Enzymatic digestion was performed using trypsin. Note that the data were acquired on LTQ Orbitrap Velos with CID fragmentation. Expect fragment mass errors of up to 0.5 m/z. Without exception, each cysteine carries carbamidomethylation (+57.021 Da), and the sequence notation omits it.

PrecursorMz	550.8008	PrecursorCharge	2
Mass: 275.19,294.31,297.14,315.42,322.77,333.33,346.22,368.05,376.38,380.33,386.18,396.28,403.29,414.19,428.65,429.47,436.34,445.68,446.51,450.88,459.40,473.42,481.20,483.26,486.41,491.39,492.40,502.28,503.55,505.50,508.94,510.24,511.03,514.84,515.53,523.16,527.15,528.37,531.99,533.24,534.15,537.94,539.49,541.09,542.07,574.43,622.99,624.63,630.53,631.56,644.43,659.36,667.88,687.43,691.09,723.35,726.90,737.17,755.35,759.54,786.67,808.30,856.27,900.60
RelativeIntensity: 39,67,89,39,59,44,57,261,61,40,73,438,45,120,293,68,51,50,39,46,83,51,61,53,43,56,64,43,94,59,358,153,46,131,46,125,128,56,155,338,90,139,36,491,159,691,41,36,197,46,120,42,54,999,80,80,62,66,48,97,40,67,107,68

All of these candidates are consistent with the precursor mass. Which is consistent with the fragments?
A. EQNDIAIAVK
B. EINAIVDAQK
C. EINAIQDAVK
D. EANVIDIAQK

Answer D: EANVIDIAQK.

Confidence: firm, 99%
Assigned peaks: 275.19 y2, 297.14 b3-H2O, 346.22 y3, 386.18 a4, 396.28 b4-H2O, 414.19 b4, 459.40 y4, 510.24 b5-NH3, 527.15 b5, 574.43 y5, 687.43 y6, 755.35 b7, 900.60 y8